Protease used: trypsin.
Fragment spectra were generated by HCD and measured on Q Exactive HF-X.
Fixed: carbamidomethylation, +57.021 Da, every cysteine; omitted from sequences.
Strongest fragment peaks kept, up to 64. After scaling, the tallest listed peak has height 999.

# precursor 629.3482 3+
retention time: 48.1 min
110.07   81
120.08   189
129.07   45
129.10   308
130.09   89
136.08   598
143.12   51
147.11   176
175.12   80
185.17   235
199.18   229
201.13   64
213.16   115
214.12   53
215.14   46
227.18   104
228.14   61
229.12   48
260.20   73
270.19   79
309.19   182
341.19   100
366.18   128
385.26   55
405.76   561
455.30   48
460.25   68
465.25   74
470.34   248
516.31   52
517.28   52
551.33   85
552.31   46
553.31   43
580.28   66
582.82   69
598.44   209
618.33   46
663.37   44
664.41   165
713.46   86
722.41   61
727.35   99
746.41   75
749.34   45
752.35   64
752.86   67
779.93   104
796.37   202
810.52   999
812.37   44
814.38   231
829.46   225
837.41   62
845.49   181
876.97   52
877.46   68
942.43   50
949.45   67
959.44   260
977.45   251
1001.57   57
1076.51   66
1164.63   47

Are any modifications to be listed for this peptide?
None.

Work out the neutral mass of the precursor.
M = (m/z − 1.00728) × 3 = 1885.023 Da.

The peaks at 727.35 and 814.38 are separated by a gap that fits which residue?
Measured gap 87.03 versus residue mass 87.03: a match to serine (S).

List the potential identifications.
#1 LDHVDFSYVPDKPILK: 0.99

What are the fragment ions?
{"110.07": "H immonium", "120.08": "F immonium", "129.10": "y1-H2O", "130.09": "y1-NH3", "136.08": "Y immonium", "147.11": "y1", "199.18": "int. IL-CO", "201.13": "a2", "227.18": "int. IL", "229.12": "b2", "260.20": "y2", "341.19": "int. PDK", "366.18": "b3", "405.76": "y7++", "455.30": "y8++", "465.25": "b4", "470.34": "y4", "553.31": "y14+++", "580.28": "b5", "598.44": "y5", "664.41": "int. PDKPIL", "713.46": "y6", "727.35": "b6", "796.37": "b7-H2O", "810.52": "y7", "814.38": "b7", "829.46": "y14++", "959.44": "b8-H2O", "977.45": "b8", "1076.51": "b9"}